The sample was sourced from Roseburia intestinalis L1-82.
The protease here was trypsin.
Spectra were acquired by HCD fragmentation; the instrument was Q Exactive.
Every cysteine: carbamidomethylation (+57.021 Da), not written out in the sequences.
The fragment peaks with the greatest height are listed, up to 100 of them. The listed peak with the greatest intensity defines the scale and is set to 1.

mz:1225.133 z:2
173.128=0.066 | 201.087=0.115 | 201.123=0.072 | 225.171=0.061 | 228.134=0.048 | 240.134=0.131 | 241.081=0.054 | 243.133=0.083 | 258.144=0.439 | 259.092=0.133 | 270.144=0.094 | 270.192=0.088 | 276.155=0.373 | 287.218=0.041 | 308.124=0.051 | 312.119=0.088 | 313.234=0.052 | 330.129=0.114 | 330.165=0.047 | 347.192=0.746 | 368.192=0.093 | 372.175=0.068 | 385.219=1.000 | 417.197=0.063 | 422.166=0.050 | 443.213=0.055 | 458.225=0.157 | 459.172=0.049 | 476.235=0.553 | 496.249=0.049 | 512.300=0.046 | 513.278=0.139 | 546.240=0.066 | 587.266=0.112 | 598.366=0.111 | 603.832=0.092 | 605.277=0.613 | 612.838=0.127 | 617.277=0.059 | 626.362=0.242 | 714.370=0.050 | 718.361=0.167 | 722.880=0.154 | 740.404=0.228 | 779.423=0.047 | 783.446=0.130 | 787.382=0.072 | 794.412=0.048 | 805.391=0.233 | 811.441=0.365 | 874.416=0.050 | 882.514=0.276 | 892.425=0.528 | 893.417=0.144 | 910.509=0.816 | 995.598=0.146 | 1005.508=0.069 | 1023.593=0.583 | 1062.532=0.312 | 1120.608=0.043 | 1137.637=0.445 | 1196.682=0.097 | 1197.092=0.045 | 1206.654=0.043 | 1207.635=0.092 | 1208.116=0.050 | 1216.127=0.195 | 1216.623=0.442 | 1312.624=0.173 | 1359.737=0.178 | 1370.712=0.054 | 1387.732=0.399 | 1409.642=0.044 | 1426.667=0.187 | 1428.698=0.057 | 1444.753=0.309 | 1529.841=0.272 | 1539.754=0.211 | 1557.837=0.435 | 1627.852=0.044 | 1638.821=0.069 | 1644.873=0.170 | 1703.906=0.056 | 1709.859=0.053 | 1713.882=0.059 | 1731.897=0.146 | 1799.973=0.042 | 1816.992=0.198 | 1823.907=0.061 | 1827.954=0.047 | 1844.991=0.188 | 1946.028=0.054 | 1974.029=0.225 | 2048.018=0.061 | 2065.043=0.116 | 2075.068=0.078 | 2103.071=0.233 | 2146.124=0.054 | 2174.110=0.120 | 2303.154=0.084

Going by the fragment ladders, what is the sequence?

Precursor m/z = 1225.133, charge = 2+, neutral mass = 2448.251 Da.

y ladder as read from the C-terminus, with water plus a proton (19.018) as the base:
y2 276.155: +257.137 = a gap, perhaps E + K, or R + T
y3 347.192: +71.037 = A
y4 476.235: +129.043 = E
y5 605.277: +129.042 = E
y6 718.361: +113.084 = L/I
y7 805.391: +87.030 = S
y8 892.425: +87.034 = S
y9 1005.508: +113.083 = L/I
y10 1062.532: +57.024 = G
y12 1312.624: +250.092 = a gap, perhaps S + Y
y13 1426.667: +114.043 = N
y14 1539.754: +113.087 = L/I
y15 1638.821: +99.067 = V
y16 1709.859: +71.038 = A
y17 1823.907: +114.048 = N
y19 2065.043: +241.136 = a gap, perhaps L/I + Q
Step from the final y ion to the whole peptide (MH+): 384.22 = an unresolved gap

The b ions, taken from the N-terminus, build up from a proton (1.007):
b2 270.192: +269.185 = a gap, perhaps L/I + R
b3 385.219: +115.027 = D
b4 513.278: +128.059 = Q
b5 626.362: +113.084 = L/I
b6 740.404: +114.042 = N
b7 811.441: +71.037 = A
b8 910.509: +99.068 = V
b9 1023.593: +113.084 = L/I
b10 1137.637: +114.044 = N
b12 1387.732: +250.095 = a gap, perhaps S + Y
b13 1444.753: +57.021 = G
b14 1557.837: +113.084 = L/I
b15 1644.873: +87.036 = S
b16 1731.897: +87.024 = S
b17 1844.991: +113.094 = L/I
b18 1974.029: +129.038 = E
b19 2103.071: +129.042 = E
b20 2174.110: +71.039 = A
b21 2303.154: +129.044 = E
Taking water and the last b ion from MH+ leaves 128.09 = K

Together the steps give {269.185}DQLNAVLN{250.095}GLSSLEEAEK, with each open stretch written as its mass. Each L may be isoleucine.

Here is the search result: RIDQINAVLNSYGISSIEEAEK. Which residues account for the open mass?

269.185 Da is RI, whose residues add up to 269.185.
250.095 Da is SY, whose residues add up to 250.095.
Total: 2448.250 Da calculated, 2448.251 Da from the precursor.

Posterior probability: 0.99
Identified fragments: {"y2 +EK": 276.16, "y3 +A": 347.19, "y4 +E": 476.24, "y5 +E": 605.28, "y6 +I": 718.36, "y7 +S": 805.39, "y8 +S": 892.43, "y9 +I": 1005.51, "y10 +G": 1062.53, "y12 +SY": 1312.62, "y13 +N": 1426.67, "y14 +L": 1539.75, "y15 +V": 1638.82, "y16 +A": 1709.86, "y17 +N": 1823.91, "y19 +QI": 2065.04, "b2 +RI": 270.19, "b3 +D": 385.22, "b4 +Q": 513.28, "b5 +I": 626.36, "b6 +N": 740.40, "b7 +A": 811.44, "b8 +V": 910.51, "b9 +L": 1023.59, "b10 +N": 1137.64, "b11²⁺ +S": 612.84, "b12 +Y": 1387.73, "b13 +G": 1444.75, "b13²⁺": 722.88, "b14 +I": 1557.84, "b14²⁺": 779.42, "b15 +S": 1644.87, "b16 +S": 1731.90, "b17 +I": 1844.99, "b18 +E": 1974.03, "b19 +E": 2103.07, "b20 +A": 2174.11, "b21 +E": 2303.15, "y2-H2O": 258.14, "y3-NH3": 330.17, "y4-H2O": 458.23, "y5-H2O": 587.27, "y7-H2O": 787.38, "y8-H2O": 874.42, "y13-NH3": 1409.64, "y19-NH3": 2048.02, "b3-NH3": 368.19, "b4-NH3": 496.25, "b7-NH3": 794.41, "b10-NH3": 1120.61, "b11-H2O": 1206.65, "b11-NH3": 1207.64, "b11-H2O²⁺": 603.83, "b12-NH3": 1370.71, "b13-NH3²⁺": 714.37, "b15-NH3": 1627.85, "b16-H2O": 1713.88, "b17-NH3": 1827.95, "a5": 598.37, "a7": 783.45, "a8": 882.51, "a9": 995.60, "a12": 1359.74, "a14": 1529.84, "a16": 1703.91, "a17": 1816.99, "a18": 1946.03, "a19": 2075.07, "a20": 2146.12, "precursor-H2O²⁺": 1216.13, "precursor-NH3²⁺": 1216.62, "internal-IS-CO": 173.13, "internal-EA": 201.09, "internal-IS": 201.12, "internal-IN": 228.13, "internal-EE-H2O": 241.08, "internal-IE": 243.13, "internal-EE": 259.09, "internal-SYG": 308.12, "internal-EEA-H2O": 312.12, "internal-EEA": 330.13, "internal-IEE": 372.18, "internal-SSIE": 417.20, "internal-NSYG": 422.17, "internal-IEEA": 443.21, "internal-EEAE": 459.17}